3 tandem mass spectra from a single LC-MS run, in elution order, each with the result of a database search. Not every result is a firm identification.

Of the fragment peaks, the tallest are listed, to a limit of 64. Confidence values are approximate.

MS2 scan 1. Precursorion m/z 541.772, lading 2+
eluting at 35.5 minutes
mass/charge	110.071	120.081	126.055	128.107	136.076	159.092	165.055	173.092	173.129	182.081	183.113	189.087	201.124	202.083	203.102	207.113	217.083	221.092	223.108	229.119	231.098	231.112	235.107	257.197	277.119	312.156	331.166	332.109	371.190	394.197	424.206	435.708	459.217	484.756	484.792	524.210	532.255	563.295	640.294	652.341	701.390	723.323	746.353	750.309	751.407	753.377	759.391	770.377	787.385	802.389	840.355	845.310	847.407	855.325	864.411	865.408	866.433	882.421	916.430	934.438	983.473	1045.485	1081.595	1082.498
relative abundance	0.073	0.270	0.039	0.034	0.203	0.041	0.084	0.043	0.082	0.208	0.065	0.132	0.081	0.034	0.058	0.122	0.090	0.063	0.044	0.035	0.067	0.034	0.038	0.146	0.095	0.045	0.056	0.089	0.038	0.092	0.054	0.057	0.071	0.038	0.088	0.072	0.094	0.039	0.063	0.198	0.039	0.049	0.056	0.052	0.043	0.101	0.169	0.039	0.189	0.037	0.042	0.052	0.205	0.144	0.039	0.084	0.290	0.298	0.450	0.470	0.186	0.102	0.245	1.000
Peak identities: 182.081 [y1 +Y], 640.294 [y6], 753.377 [y7 +I], 882.421 [y8 +E], 983.473 [y9 +T], 201.124 [b2 +VT], 864.411 [y8-18], 183.113 [b2-18], 312.156 [b3-18], 173.129 [a2], 136.076 [Imm-Y]
Shortlist:
1) VTEIDKGSAY 0.98
Probable co-eluting peptide: FSTARSHEF/2 at m/z 541.26, with 235.107 [b2], 563.295 [b5], 787.385 [b7], 847.407 [y7], 916.430 [b8], 934.438 [y8]

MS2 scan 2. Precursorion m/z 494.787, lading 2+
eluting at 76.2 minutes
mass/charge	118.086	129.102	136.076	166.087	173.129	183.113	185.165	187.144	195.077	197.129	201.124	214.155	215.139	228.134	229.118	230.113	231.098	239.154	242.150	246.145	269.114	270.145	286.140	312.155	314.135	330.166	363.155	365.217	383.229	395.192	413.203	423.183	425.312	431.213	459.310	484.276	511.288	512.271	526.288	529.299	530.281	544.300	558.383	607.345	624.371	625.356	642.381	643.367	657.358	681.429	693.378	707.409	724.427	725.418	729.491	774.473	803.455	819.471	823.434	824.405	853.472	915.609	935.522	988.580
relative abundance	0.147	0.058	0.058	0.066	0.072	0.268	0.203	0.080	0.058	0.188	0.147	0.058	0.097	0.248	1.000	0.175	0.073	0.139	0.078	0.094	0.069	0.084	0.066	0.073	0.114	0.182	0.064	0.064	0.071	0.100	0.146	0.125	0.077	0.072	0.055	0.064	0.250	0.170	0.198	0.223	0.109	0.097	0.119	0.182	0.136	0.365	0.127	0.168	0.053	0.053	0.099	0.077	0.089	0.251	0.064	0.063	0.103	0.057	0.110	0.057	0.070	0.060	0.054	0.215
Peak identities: -
Shortlist: no peptide assigned

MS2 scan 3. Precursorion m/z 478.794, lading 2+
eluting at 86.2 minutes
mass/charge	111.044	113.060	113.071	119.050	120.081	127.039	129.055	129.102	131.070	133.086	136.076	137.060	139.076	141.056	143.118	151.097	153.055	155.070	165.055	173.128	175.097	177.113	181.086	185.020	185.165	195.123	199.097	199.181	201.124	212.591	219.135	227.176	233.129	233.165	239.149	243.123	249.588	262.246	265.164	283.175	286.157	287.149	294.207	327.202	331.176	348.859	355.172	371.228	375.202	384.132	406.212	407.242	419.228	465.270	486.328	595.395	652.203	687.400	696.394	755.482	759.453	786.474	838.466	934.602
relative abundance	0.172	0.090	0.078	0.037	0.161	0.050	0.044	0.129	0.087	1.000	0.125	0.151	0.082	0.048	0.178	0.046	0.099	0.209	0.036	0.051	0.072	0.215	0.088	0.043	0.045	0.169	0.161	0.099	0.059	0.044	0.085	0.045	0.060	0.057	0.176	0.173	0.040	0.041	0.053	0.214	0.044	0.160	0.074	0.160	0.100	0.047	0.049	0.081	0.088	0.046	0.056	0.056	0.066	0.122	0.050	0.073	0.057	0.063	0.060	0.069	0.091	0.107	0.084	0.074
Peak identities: -
Shortlist: no confident match

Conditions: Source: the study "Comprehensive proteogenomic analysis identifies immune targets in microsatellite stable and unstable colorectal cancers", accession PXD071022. Sampled organism(s): Homo sapiens. Frozen tumour tissue was homogenised and lysed in CHAPS. MHC I complexes were immunoprecipitated with W6/32, eluted with acid and peptides desalted on C18 stage tips. Runs used a nanoLC Aurora 25 cm C18 column with a 106 min gradient on an Orbitrap Ascend in DDA mode. Recorded for this sample: material: primary tumor tissue (colon); clinical group: colorectal signet ring cell carcinoma; extract: HLA class I peptides (W6/32 immunoprecipitation). Sample preparation did not include digestion with a protease. Acquisition was done on Orbitrap Ascend.